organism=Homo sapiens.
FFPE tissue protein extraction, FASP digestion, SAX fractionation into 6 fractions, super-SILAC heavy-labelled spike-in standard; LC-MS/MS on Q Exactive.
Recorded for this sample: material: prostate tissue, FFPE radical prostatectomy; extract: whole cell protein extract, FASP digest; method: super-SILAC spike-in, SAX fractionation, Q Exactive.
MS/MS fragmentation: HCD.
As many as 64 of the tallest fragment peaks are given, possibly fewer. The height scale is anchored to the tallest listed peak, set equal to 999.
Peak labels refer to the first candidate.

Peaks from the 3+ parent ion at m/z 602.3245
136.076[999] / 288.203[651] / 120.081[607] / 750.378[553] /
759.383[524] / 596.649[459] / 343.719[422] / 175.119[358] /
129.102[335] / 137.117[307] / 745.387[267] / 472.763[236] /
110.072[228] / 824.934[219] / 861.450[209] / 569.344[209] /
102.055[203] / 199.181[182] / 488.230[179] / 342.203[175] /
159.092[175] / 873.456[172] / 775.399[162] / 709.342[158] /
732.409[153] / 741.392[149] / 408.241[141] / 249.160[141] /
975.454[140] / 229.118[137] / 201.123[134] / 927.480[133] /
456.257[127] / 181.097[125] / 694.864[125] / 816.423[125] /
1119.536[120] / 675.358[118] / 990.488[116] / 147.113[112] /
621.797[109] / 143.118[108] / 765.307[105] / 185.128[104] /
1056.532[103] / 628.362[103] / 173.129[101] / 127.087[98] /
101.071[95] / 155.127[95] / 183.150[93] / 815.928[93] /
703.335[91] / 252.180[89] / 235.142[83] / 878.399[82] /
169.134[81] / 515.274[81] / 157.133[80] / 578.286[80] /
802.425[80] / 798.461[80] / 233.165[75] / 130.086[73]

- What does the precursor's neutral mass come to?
  1803.952 Da, found by subtracting 1.00728 from the m/z and multiplying the difference by 3.

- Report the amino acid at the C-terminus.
  R, that is, arginine.

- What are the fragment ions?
  y1 +R at 175.119 | y2 +L at 288.203 | y5^2 +LRE at 343.719 | y6^2 +E at 408.241 | y7^2 +E at 472.763 | y10^2 +LYE at 675.358 | y12^2 +AE at 775.399 | y13^2 +V at 824.934 | b4 at 456.257 | b5 +L at 569.344 | b6 +Y at 732.409 | b7 +E at 861.450 | b8 +E at 990.488 | b9 +E at 1119.536 | b11^2 +LR at 694.864 | b12^2 +E at 759.383 | b13^2 +L at 815.928 | y8-NH3 at 1056.532 | y13-NH3^2 at 816.423 | b2-NH3^2 at 120.081 | b12-H2O^2 at 750.378 | precursor-NH3^3 at 596.649 | E immonium at 102.055 | Y immonium at 136.076

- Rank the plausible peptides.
  RVAELYEEELRELR (0.99)

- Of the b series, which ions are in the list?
  b4, b5, b6, b7, b8, b9, b11, b12 and b13.

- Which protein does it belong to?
  Desmin (DES, P17661), residues 150 to 163.

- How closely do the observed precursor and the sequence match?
  Since the calculated m/z is 602.3232, the error works out to +2.1 ppm.

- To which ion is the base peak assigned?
  For m/z 136.076, the assignment is Y immonium: the immonium ion of tyrosine.